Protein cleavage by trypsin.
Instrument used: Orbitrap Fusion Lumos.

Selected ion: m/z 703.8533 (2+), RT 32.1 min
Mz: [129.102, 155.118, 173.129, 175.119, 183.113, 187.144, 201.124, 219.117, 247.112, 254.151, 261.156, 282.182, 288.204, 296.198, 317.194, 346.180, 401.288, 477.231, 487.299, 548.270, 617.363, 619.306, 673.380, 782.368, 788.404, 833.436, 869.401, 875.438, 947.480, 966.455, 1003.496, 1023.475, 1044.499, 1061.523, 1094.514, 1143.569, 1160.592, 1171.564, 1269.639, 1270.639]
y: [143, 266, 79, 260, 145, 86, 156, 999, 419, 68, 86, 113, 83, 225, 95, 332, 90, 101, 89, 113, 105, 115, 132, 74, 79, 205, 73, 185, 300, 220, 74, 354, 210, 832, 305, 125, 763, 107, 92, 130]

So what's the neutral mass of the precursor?
In daltons, 1405.692, from (m/z − 1.00728) × 2.

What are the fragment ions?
{"y1+ +R": 175.119, "y2+ +I": 288.204, "y3+ +I": 401.288, "y5+ +SE": 617.363, "y7+ +ES": 833.436, "y8+ +N": 947.480, "y9+ +N": 1061.523, "y10+ +V": 1160.592, "b2+ +M[Oxidation]V": 247.112, "b3+ +V": 346.180, "y9-NH3+": 1044.499, "y10-NH3+": 1143.569, "b2-CH4SO+": 183.113, "b3-CH4SO+": 282.182, "a2+": 219.117}

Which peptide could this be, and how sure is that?
M[Oxidation]VVNNESSEIIR
Chance of being right: 0.99

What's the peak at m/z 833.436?
m/z 833.436 represents y7+, namely the last 7 residues (ESSEIIR), charge 1+.

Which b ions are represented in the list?
b2 and b3.